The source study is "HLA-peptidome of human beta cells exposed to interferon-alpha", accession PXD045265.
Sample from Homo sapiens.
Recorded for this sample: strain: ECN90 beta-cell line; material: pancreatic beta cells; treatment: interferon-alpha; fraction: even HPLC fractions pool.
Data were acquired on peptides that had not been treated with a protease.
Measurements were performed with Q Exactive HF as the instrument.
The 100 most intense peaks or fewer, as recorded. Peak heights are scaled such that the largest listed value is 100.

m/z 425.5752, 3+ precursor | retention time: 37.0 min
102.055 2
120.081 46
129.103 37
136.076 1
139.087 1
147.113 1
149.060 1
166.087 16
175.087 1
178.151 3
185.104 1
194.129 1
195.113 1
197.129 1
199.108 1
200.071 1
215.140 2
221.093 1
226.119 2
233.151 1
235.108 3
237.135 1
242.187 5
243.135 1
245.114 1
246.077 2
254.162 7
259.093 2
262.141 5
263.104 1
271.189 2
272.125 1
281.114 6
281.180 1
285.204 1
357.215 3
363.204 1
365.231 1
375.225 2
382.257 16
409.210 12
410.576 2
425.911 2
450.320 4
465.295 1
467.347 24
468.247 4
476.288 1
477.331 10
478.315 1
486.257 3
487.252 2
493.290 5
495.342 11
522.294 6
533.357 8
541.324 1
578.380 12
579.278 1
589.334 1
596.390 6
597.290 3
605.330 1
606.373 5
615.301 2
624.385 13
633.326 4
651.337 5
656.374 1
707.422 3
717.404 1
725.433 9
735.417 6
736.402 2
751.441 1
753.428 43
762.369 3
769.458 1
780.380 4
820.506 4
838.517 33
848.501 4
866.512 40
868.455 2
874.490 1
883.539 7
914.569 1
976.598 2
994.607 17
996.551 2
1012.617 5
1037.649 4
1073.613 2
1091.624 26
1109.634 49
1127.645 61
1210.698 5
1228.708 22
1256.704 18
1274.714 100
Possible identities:
1. PRKIEEIKDF | 98%
PTMs: none; Molecular formula: C58H95N15O17; Calculated mass: 1273.7030 Da; Precursor mass error: +0.6 ppm; Intensity explained: 68%; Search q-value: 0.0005; From protein: Large ribosomal subunit protein eL38 (RPL38, P63173); Location: 2-11; Order taken from the database: none
Fragment matches: y1 (166.087), y2 (281.114), y3 (409.210), y4 (522.294), y5 (651.337), y6 (780.380), y9 2+ (589.334), b2 (254.162), b3 (382.257), b4 (495.342), b5 (624.385), b6 (753.428), b7 (866.512), b8 (994.607), b9 (1109.634), y2-H2O (263.104), y5-H2O (633.326), y6-H2O (762.369), b2-NH3 (237.135), b3-NH3 (365.231), b4-H2O (477.331), b4-NH3 (478.315), b5-H2O (606.373), b6-H2O (735.417), b6-NH3 (736.402), b7-H2O (848.501), b8-H2O (976.598), b9-H2O (1091.624), a4 (467.347), a5 (596.390), a6 (725.433), a7 (838.517), precursor (1274.714), internal IE-CO (215.140), internal KI (242.187), internal IE (243.135), internal EE (259.093), internal RK (285.204), internal IKD (357.215), internal EIKD (486.257), imm(E) (102.055), imm(F) (120.081)